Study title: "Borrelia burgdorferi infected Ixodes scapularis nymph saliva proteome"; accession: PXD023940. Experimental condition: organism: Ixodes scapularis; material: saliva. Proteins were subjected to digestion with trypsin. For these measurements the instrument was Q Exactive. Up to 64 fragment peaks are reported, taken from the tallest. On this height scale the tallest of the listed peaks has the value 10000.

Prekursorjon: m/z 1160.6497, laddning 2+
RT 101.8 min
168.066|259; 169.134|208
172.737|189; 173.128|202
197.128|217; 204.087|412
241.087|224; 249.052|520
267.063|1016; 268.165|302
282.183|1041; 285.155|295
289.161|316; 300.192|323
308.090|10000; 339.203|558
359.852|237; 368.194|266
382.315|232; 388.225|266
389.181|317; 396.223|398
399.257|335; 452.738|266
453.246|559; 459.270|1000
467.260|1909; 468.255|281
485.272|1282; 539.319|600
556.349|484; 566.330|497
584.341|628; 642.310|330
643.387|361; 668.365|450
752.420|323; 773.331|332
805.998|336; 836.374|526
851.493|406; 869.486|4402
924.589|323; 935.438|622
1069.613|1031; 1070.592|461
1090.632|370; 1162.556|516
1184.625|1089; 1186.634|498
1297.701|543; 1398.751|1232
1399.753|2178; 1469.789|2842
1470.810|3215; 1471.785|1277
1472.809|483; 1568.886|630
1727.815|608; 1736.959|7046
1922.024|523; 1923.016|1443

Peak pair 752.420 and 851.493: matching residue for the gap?
Measured gap 99.073 versus residue mass 99.068: a match to valine (V).

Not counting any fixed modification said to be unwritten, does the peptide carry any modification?
No, nothing to report.

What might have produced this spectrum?
VSLVGGAPAVATLDSLPEAIAVNR, probability 99%

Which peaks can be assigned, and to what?
268.17 -> internal PAV; 282.18 -> b3-H2O; 285.16 -> internal AVN; 289.16 -> y2; 300.19 -> b3; 339.20 -> internal APAV; 388.23 -> y3; 399.26 -> b4; 459.27 -> y4; 566.33 -> b7-H2O; 584.34 -> b7; 643.39 -> y6; 752.42 -> b9; 851.49 -> b10; 869.49 -> y8; 1069.61 -> y10; 1184.63 -> y11; 1297.70 -> y12; 1398.75 -> y13; 1469.79 -> y14; 1568.89 -> y15; 1736.96 -> y17; 1922.02 -> y20

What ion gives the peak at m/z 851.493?
The ion at m/z 851.493 is b10, corresponding to the first 10 residues (VSLVGGAPAV), charge 1+.

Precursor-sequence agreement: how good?
The error is +2.2 ppm, given a calculated m/z of 1160.6472.

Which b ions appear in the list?
b3, b4, b7, b9 and b10.

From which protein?
TEP1-F (A0A4D5S762, Ixodes scapularis), residues 563 to 586 (shared; other genes: 1).